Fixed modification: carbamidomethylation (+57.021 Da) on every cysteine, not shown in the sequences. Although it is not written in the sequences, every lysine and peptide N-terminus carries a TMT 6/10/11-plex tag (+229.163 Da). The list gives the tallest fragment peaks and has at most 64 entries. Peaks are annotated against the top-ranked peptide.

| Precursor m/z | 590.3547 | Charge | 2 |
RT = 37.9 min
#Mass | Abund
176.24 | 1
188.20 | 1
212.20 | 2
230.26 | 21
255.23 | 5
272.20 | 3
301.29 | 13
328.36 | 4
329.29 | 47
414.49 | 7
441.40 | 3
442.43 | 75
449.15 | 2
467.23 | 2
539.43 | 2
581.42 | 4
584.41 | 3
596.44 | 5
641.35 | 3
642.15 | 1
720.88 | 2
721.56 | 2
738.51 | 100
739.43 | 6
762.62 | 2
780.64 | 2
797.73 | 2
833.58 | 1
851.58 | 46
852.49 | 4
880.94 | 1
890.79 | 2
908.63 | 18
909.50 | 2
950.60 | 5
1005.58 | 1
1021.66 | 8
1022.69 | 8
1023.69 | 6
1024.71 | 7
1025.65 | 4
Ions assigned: y2 +PR = 272.20; y5 +PSQ = 584.41; y6 +G = 641.35; y7 +P = 738.51; y8 +L = 851.58; b1 +V = 329.29; b2 +L = 442.43; b3 +P = 539.43; b4 +G = 596.44; b7 +PSQ = 908.63; y2-17 = 255.23; y8-18 = 833.58; a1 = 301.29; a2 = 414.49; parent-18^2+ = 581.42; y6 isotope = 642.15; y7 isotope = 739.43; y8 isotope = 852.49; b7 isotope = 909.50
Likeliest peptide: VLPGPSQPR
Posterior probability: 99%
PTMs: only the fixed ones
Molecular formula: C50[13C]4H91N14[15N]O14
Calculated mass: 1178.6974 Da
Share of listed intensity explained: 80%
Bonds covered: 5 of 8
Measured neutral mass: 1178.695 Da
Residues whose order the peaks leave open: P5-Q7, P8-R9

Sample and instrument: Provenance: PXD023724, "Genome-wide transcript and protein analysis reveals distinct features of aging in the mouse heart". Species: Mus musculus. The sample: strain: Diversity Outbred; material: heart; mixed in run: 10 mice of ages 6, 12 and 18 months, both sexes. The digestion used trypsin. Acquisition: CID on Orbitrap Fusion. Low-resolution MS/MS; allow 0.5 m/z on fragment masses.